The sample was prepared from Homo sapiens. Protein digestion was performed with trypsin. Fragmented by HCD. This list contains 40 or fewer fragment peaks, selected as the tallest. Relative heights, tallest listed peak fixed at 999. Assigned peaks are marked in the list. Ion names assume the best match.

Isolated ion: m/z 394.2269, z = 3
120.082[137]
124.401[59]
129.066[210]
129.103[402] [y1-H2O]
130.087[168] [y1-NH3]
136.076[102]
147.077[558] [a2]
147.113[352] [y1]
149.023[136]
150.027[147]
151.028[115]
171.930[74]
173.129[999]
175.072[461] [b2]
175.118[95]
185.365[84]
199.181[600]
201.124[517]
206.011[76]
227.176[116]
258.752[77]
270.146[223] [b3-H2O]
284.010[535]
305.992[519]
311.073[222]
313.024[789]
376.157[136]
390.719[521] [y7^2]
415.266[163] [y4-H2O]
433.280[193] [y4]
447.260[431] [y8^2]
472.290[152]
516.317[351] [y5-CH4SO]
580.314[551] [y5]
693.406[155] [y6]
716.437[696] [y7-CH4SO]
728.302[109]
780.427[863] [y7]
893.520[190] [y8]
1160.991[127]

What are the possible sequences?
SSLLSLM[Oxidation]TGKK - very high, 99%

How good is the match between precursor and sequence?
The deviation from the calculated m/z of 394.2250 is +4.7 ppm.

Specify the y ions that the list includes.
y1, y4, y5, y6, y7 and y8.

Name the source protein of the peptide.
Rab11 family-interacting protein 1 (RAB11FIP1, Q6WKZ4), residues 434 to 444.

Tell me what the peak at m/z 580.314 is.
The annotation at m/z 580.314 is y5, which stands for the last 5 residues (MTGKK), charge 1+.